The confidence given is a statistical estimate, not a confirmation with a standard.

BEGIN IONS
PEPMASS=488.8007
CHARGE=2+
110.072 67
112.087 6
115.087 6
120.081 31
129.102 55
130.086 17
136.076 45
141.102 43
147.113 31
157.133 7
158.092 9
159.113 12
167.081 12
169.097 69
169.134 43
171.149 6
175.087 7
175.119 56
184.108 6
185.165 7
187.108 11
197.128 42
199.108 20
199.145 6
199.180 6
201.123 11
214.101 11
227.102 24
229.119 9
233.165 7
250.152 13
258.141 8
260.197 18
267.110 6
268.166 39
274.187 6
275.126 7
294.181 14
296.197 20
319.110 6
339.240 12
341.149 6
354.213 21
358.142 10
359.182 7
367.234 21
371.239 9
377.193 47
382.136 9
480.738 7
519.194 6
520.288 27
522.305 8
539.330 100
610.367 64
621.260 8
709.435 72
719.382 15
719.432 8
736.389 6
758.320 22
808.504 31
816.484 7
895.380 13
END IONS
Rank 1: APVVAPAPVR
Est. probability: 99%
Theoretical neutral mass: 975.5866 Da
Explained intensity: 52%
Neutral mass: 975.587 Da
Stretches of unproven order: A1-P2, P6-A7
What each peak is: 175.119 y1, 274.187 y2, 371.239 y3, 539.330 y5, 610.367 y6, 709.435 y7, 808.504 y8, 169.097 b2, 268.166 b3, 367.234 b4, 158.092 y1-NH3, 354.213 y3-NH3, 522.305 y5-NH3, 250.152 b3-H2O, 141.102 a2, 339.240 a4, 169.134 int(PV-CO), 171.149 int(VV-CO), 197.128 int(PV), 199.145 int(VV), 296.197 int(PVV), 112.087 Imm-R-NH3

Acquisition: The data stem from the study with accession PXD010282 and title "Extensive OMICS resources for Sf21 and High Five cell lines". The study covers Spodoptera frugiperda and Trichoplusia ni. Sample details: strain: Sf21; material: cells; extract: tryptic peptides, high pH reversed-phase prefractionated; method: MaxQuant Andromeda peak list, HCD FTMS. Protease: trypsin. Fragment peaks have been charge-reduced to 1+ wherever their charge could be determined.